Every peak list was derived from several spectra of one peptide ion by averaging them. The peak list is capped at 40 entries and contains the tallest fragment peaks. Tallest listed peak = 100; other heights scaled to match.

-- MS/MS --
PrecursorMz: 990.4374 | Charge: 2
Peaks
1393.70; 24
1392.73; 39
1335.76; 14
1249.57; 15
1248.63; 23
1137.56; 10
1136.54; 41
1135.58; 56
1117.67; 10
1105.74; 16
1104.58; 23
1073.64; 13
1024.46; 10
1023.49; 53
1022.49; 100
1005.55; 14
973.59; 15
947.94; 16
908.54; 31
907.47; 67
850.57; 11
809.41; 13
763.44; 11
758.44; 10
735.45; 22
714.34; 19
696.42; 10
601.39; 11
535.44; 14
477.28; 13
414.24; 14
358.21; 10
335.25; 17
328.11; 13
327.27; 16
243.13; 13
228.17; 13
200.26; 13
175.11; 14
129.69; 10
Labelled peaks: 1022.49 -> y9 | 907.47 -> y8 | 1135.58 -> y10 | 1023.49 -> y9 isotope | 1136.54 -> y10 isotope | 1392.73 -> y13 | 908.54 -> y8 isotope | 1393.70 -> y13 isotope | 1248.63 -> y11 | 735.45 -> y6 | 714.34 -> b7-H2O | 1249.57 -> y11 isotope | 1335.76 -> y12 | 175.11 -> y1 | 1005.55 -> y9-NH3 | 243.13 -> b2 | 1073.64 -> b10 | 477.28 -> y4 | 850.57 -> y7 | 358.21 -> b3
Peptide call: IEDTEGSLLN[Deamidated]GDEESQSR
Conf.: near certain
Modifications: deamidation on N10 | Calculated monoisotopic mass: 1978.8603 Da | Matched intensity: 69% | Backbone bonds with an ion: 12 of 17 | Order taken from the database: I1-E2, T4-E5, S15-S17

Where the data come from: In terms of species, the sample is from Zea mays. Fragmented using HCD. Fragment masses are of low resolution, good to about 0.5 m/z.